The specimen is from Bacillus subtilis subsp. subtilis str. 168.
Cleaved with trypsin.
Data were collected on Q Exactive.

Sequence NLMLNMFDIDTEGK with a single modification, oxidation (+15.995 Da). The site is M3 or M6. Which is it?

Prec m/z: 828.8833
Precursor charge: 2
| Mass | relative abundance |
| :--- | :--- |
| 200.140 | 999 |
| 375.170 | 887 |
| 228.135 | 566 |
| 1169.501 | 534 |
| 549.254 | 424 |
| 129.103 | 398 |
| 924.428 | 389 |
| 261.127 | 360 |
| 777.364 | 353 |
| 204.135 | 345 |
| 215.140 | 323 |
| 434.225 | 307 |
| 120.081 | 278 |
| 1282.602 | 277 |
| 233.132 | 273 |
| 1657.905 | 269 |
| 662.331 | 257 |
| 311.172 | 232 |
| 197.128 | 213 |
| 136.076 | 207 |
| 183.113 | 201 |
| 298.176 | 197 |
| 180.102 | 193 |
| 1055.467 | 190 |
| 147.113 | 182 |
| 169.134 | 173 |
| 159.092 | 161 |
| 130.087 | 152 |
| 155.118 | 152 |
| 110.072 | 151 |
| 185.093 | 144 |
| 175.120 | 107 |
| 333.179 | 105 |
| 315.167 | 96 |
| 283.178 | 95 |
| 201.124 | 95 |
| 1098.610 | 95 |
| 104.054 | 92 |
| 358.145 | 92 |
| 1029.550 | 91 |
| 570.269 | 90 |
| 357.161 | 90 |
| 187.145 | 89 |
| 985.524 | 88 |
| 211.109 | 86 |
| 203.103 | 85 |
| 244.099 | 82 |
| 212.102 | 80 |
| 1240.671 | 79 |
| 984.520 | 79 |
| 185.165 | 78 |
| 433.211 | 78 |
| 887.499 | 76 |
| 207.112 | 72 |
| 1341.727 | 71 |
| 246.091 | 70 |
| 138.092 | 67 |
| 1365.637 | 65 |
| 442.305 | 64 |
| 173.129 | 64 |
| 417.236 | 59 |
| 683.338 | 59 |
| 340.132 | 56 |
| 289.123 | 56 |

The ion evidence from b3 at 375.170, y10 at 1169.501 and y11 at 1282.602 matches a modified M3 and not a modification on M6. The modification resides on M3; written in full, NLM(+15.99)LNMFDIDTEGK.

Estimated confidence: 99%
Identified fragments: imm(M) at 104.054, imm(F) at 120.081, y1-H2O at 129.103, y1-NH3 at 130.087, y1 at 147.113, a2 at 200.140, y2 at 204.135, b2-NH3 at 211.109, b2 at 228.135, int LM(+15.99)-CO at 233.132, int NM at 246.091, int LM(+15.99) at 261.127, b3-CH4SO at 311.172, y3-H2O at 315.167, y3 at 333.179, b3-H2O at 357.161, b3-NH3 at 358.145, b3 at 375.170, y4 at 434.225, y5 at 549.254, y6 at 662.331, y7 at 777.364, y8 at 924.428, y9 at 1055.467, y10 at 1169.501, y11 at 1282.602, y12-CH4SO at 1365.637